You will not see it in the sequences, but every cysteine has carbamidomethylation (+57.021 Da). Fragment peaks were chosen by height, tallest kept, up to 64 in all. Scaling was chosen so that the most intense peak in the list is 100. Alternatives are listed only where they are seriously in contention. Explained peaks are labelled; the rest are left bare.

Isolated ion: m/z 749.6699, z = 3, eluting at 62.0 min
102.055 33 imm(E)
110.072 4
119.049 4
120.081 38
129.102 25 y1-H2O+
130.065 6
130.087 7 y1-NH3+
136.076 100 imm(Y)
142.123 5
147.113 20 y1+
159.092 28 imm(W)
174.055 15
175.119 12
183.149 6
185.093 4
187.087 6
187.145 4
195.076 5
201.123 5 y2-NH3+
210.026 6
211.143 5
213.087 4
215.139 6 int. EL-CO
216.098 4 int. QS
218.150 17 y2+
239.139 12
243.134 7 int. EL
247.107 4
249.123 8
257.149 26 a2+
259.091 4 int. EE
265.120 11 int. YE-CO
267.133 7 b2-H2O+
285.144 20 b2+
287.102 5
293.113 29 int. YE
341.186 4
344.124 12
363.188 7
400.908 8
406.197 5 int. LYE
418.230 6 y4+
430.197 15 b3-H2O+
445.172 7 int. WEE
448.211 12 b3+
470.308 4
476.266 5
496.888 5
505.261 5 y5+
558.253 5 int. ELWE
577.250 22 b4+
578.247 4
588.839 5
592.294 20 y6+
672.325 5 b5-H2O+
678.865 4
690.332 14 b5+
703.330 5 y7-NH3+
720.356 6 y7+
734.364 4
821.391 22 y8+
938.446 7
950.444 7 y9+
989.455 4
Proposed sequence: [+42.0106]-ELYELWEEYETQSSAEAK
How sure: almost certain
Mods: acetylation on the N-terminus | Explained intensity: 69% | Bond coverage: 12 of 17 | Observed mass: 2245.988 Da | Order not shown by the fragments: E1-L2, W6-Y9, A15-E16

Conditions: Sample from Homo sapiens. Conditions of this sample: material: ejaculated spermatozoa. Protease for the digest: trypsin. The fragmentation method was HCD.